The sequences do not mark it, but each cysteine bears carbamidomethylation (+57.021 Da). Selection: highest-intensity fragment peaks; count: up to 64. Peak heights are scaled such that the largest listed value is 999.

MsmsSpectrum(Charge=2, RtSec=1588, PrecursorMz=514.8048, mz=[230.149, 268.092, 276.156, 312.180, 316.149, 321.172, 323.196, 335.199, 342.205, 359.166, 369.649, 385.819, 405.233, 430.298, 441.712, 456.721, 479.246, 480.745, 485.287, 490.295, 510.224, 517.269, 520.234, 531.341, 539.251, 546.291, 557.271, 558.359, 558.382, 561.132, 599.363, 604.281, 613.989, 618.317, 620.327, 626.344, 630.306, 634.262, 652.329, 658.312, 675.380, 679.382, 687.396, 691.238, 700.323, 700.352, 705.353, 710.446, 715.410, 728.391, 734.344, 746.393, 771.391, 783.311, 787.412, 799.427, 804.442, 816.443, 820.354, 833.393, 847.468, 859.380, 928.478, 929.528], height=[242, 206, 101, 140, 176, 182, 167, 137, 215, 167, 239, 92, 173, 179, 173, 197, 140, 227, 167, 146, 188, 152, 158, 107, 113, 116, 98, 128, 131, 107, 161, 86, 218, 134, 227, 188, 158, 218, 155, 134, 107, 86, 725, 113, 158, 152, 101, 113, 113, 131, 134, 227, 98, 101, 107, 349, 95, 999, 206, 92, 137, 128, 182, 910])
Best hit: VLEEQGLIK, 99%
Modified residues: none; Calculated mass: 1027.5914 Da; Mass error: +3.6 ppm; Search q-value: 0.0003; Protein: Lipoprotein (BruAb2_0273, Q579H7); Protein's organism: Brucella abortus; Measured neutral mass: 1027.595 Da; Residues whose order the peaks leave open: G6-K9
Ions assigned: 430.298 -> y4+, 558.359 -> y5+ +Q, 687.396 -> y6+ +E, 816.443 -> y7+ +E, 929.528 -> y8+ +L, 342.205 -> b3+ +VLE, 335.199 -> y6-H2O++, 799.427 -> y7-NH3+

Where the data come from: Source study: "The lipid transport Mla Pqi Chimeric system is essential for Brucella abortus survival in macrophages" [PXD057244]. This sample is of Brucella abortus origin. The protein sample was treated with trypsin for digestion. The instrument was timsTOF Pro.